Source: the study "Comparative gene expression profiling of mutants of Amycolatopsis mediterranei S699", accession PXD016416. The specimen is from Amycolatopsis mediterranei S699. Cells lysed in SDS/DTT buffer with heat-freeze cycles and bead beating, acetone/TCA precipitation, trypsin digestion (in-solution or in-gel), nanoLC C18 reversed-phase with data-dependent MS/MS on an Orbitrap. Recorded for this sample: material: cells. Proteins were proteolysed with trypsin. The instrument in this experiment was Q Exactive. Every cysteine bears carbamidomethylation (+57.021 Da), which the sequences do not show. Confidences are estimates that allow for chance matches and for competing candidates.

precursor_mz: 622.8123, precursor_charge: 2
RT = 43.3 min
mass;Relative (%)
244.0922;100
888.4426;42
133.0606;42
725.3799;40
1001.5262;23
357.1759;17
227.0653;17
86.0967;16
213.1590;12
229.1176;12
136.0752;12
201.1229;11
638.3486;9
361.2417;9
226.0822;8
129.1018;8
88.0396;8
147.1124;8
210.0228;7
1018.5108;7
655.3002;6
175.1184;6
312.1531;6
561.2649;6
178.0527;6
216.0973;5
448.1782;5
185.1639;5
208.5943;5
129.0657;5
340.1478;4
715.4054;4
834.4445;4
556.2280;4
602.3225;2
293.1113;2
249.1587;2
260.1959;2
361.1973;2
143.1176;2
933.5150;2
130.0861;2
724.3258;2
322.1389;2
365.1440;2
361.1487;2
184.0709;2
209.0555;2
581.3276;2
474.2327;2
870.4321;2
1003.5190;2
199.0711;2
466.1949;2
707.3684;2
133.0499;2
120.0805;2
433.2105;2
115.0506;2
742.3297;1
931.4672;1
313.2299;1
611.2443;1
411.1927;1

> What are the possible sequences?
DQLYSGGYTIK
Reliability: firm
Close rivals: -

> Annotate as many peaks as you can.
147.1124 (y1), 260.1959 (y2), 361.2417 (y3), 581.3276 (y5), 638.3486 (y6), 725.3799 (y7), 888.4426 (y8), 1001.5262 (y9), 244.0922 (b2), 357.1759 (b3), 129.1018 (y1-H2O), 130.0861 (y1-NH3), 707.3684 (y7-H2O), 870.4321 (y8-H2O), 226.0822 (b2-H2O), 227.0653 (b2-NH3), 340.1478 (b3-NH3), 88.0396 (a1), 216.0973 (a2), 115.0506 (int GG), 322.1389 (int GYT), 365.1440 (int YSGG), 86.0967 (imm(L/I)), 136.0752 (imm(Y))

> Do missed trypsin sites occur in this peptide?
None.

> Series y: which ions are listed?
y1, y2, y3, y5, y6, y7, y8 and y9.